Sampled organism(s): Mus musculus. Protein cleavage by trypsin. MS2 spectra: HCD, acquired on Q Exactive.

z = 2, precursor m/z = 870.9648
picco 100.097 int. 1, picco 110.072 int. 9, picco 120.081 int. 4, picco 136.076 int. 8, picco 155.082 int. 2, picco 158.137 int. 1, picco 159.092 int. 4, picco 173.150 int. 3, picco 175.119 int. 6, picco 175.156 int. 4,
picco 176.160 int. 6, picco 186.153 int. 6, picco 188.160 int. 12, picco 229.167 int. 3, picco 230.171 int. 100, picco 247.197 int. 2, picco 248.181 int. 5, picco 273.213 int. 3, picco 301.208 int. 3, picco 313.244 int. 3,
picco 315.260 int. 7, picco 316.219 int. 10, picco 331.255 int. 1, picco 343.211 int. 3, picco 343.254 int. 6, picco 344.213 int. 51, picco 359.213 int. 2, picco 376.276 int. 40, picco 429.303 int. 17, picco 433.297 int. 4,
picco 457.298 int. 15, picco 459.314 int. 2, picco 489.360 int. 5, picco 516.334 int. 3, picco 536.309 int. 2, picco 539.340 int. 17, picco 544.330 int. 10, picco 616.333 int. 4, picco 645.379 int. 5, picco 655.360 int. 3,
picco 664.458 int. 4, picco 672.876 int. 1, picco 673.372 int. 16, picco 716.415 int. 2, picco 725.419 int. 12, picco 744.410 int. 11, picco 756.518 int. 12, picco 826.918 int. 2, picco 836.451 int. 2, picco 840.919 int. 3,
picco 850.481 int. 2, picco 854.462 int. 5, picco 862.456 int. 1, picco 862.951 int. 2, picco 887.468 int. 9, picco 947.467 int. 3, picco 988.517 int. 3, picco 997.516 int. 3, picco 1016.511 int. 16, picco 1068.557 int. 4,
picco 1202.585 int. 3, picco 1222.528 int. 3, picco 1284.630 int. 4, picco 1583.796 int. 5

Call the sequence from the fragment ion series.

The 2+ precursor ion, m/z 870.9648, has neutral mass 1739.915 Da.

y ladder, starting at 19.018 for water plus a proton, read from the C-terminus:
y1 376.276: +357.258 = K(+229.16)
y2 539.340: +163.064 = Y
y3 725.419: +186.079 = W
y4 854.462: +129.043 = E
y5 997.516: +143.054 = E(+14.02)
y6 1068.557: +71.041 = A
y8 1284.630: +216.073 = a gap that could be D + T, or E + S
Beyond the last y ion, up to the whole peptide (MH+): 456.29 = a gap that could be A + R, or L/I + N, or Q + V, after taking off the terminal +229.16

In the b series, reading runs from the N-terminus and begins at a proton (1.007):
b1 344.213: +343.206 = N with the terminal +229.16
b2 457.298: +113.085 = L/I
b3 544.330: +87.032 = S
b4 673.372: +129.042 = E
b5 744.410: +71.038 = A
b6 887.468: +143.058 = E(+14.02)
b7 1016.511: +129.043 = E
b8 1202.585: +186.074 = W
Beyond the last b ion, up to the whole peptide (MH+, less water): 520.33 = a gap that could be K(+229.16) + Y

Assigned peptide (+229.16)-NISEAE(+14.02)EWYK(+229.16), theoretical mass 1739.914 Da. These steps cannot tell L from I.

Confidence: probable
Fragment ions: immonium Y (136.076), immonium W (159.092), whole tag (230.171), a1 (316.219), b1 (344.213), y1 (376.276), a2 (429.303), b2 (457.298), a3 (516.334), y2 (539.340), b3 (544.330), a4 (645.379), b4-18 (655.360), b4 (673.372), a5 (716.415), y3 (725.419), b5 (744.410), y4-18 (836.451), y4 (854.462), precursor-17(2+) (862.456), precursor-17(2+) M+1 (862.951), b6 (887.468), a7 (988.517), y5 (997.516), b7 (1016.511), y6 (1068.557), b8 (1202.585), y8 (1284.630)